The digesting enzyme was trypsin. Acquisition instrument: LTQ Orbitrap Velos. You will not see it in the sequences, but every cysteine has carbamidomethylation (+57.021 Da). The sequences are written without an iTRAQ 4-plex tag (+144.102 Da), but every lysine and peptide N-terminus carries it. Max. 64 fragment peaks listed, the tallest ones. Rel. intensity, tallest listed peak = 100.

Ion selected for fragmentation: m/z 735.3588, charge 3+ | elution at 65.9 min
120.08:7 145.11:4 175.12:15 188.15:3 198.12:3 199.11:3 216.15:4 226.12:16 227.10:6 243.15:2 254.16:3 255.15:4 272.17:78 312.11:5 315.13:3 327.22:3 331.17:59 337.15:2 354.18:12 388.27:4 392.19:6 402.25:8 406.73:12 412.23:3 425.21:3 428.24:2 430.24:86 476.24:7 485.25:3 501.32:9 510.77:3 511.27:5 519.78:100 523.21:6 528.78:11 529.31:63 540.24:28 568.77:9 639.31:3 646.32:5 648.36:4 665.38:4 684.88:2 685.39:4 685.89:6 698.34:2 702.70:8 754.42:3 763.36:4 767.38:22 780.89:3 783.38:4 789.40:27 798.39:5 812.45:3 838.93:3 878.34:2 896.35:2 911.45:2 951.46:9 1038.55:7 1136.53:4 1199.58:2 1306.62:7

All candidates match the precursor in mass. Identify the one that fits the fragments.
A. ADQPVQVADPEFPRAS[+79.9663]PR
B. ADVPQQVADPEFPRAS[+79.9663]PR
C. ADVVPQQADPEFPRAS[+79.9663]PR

C, namely ADVVPQQADPEFPRAS[+79.9663]PR.

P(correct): 99%
Fragment assignments:
m/z 120.08: Imm-F
m/z 145.11: whole tag
m/z 175.12: y1
m/z 188.15: a1
m/z 198.12: PQ-28 internal
m/z 199.11: PE-28 internal
m/z 216.15: b1
m/z 226.12: PQ internal
m/z 227.10: PE internal
m/z 254.16: y2-18
m/z 255.15: y2-17
m/z 272.17: y2
m/z 315.13: QAD internal
m/z 331.17: b2
m/z 354.18: PQQ internal
m/z 402.25: a3
m/z 406.73: y7-98^2
m/z 412.23: b3-18
m/z 425.21: PQQA internal
m/z 430.24: b3
m/z 501.32: a4
m/z 519.78: y9-98^2
m/z 529.31: b4
m/z 540.24: PQQAD internal
m/z 568.77: y9^2
m/z 665.38: y6-98
m/z 702.70: prec-98^3
m/z 754.42: b6
m/z 763.36: y6
m/z 789.40: y14-98^2
m/z 812.45: y7-98
m/z 838.93: b14-18^2
m/z 1038.55: y9-98
m/z 1136.53: y9